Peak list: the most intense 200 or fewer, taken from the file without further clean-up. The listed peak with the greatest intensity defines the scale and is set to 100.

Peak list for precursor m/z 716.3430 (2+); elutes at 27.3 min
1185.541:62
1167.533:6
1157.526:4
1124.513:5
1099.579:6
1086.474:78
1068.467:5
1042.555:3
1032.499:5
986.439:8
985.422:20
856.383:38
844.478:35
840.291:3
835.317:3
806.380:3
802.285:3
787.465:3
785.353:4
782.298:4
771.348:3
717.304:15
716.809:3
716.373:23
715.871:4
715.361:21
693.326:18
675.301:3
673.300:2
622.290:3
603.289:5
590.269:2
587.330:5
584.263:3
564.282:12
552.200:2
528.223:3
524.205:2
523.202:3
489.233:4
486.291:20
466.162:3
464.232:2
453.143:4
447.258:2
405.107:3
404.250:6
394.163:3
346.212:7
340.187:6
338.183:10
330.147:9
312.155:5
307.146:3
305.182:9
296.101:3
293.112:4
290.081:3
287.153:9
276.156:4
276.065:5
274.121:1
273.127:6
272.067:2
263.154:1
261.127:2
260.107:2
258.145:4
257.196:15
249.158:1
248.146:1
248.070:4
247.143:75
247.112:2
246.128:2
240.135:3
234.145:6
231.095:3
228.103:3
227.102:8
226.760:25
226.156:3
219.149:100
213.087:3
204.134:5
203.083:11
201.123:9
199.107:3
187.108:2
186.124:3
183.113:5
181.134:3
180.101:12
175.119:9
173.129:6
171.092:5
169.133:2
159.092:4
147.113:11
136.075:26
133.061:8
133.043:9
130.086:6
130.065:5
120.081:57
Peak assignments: [(147.113, "y1 +K"), (234.145, "y2 +S"), (305.182, "y3 +A"), (404.250, "y4 +V"), (564.282, "y5 +C[Carbamidomethyl]"), (693.326, "y6 +E"), (856.383, "y7 +Y"), (985.422, "y8 +E"), (1086.474, "y9 +T"), (1185.541, "y10 +V"), (247.143, "b2 +FV"), (346.212, "b3 +V"), (447.258, "b4 +T"), (130.086, "y1-NH3"), (1068.467, "y9-H2O"), (1167.533, "y10-H2O"), (584.263, "y10-H2O^2+"), (219.149, "a2"), (173.129, "VT-CO internal"), (183.113, "VT-H2O internal"), (201.123, "VT internal"), (213.087, "TE-H2O internal"), (231.095, "TE internal"), (240.135, "VAS-H2O internal"), (258.145, "VAS internal"), (260.107, "C[Carbamidomethyl]V internal"), (272.067, "EC[Carbamidomethyl]-H2O internal"), (290.081, "EC[Carbamidomethyl] internal"), (293.112, "EY internal"), (394.163, "TEY internal"), (453.143, "YEC[Carbamidomethyl] internal"), (523.202, "TEYE internal"), (120.081, "imm. F"), (133.043, "imm. C(cam)"), (136.075, "imm. Y"), (248.146, "b2 isotope"), (524.205, "TEYE internal isotope")]
Top hit: FVVTEYEC[Carbamidomethyl]VASK
Probability: 0.99
Modified residues: carbamidomethylation on C8
Calculated monoisotopic mass: 1430.6752 Da
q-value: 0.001
Peptide ends: one end was not made by the enzyme

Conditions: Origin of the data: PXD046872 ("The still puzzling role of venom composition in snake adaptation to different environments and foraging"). Pooled venom per species (30 µg) reduced, alkylated, FASP trypsin digestion, StageTip C18 desalting; 100 ng injected in triplicate on PepMap Neo C18 nanoLC, Orbitrap Exploris 480, positive DDA top-20 HCD. Recorded for this sample: material: venom (pooled per species); extract: in-solution tryptic digest (FASP); setting: wild-caught, Amazon rainforest. Enzyme used for proteolysis: trypsin. Instrument for these spectra: Orbitrap Exploris 480.